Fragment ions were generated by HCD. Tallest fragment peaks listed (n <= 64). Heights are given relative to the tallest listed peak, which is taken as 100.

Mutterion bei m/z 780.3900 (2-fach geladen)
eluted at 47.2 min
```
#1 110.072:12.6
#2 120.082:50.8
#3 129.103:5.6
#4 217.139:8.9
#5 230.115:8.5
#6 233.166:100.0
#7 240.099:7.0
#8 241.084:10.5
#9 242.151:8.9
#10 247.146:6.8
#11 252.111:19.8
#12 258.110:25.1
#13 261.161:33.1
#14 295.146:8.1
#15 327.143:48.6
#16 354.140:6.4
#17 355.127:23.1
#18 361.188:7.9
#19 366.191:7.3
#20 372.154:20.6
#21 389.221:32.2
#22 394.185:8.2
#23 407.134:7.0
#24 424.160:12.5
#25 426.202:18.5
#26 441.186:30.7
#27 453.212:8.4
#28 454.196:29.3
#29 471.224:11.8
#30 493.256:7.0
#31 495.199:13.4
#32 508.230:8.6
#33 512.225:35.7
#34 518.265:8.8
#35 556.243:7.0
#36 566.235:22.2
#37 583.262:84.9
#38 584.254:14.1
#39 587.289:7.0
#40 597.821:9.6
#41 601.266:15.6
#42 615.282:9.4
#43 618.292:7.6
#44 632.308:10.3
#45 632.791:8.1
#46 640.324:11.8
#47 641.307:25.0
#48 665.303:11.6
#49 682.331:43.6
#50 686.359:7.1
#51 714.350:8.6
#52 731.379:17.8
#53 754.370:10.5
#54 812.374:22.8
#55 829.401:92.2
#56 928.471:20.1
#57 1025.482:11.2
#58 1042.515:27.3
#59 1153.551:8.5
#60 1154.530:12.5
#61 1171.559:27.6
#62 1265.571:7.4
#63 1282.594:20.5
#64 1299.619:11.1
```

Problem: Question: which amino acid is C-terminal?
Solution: Glycine (G)

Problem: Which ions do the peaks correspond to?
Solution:
- a2, 233.166
- y8, 829.401
- y6, 583.262
- Imm-F, 120.082
- y3, 327.143
- y7, 682.331
- y5, 512.225
- b2, 261.161
- b3, 389.221
- y4, 441.186
- y11, 1171.559
- y10, 1042.515
- QE internal, 258.110
- y12-H2O++, 641.307
- y8-NH3, 812.374
- y6-NH3, 566.235
- QEN internal, 372.154
- y12-NH3, 1282.594
- y9, 928.471
- NH internal, 252.111
- b6, 731.379
- y5-NH3, 495.199
- Imm-H, 110.072
- y4-NH3, 424.160
- y11-NH3, 1154.530
- QENV internal, 471.224
- y7-NH3, 665.303
- y10-NH3, 1025.482
- y12, 1299.619
- b5, 632.308
- b5-NH3, 615.282
- IQ internal, 242.151
- b4, 518.265
- b6-NH3, 714.350
- QE-CO internal, 230.115
- y11-H2O, 1153.551
- AANH internal, 394.185
- NVF internal, 361.188
- QE-H2O internal, 240.099
- VF internal, 247.146

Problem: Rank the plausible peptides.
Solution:
#1 FIQENVFVAANHNG (confidence 0.99)

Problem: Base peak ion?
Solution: The signal at m/z 233.166 is annotated a2: the first 2 residues (FI), charge 1+, minus CO.

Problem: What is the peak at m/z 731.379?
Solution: It is b6 at m/z 731.379: the first 6 residues (FIQENV), charge 1+.

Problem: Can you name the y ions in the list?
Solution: y3, y4, y5, y6, y7, y8, y9, y10, y11 and y12.

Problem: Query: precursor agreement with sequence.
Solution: +8.1 ppm, based on a calculated m/z of 780.3837.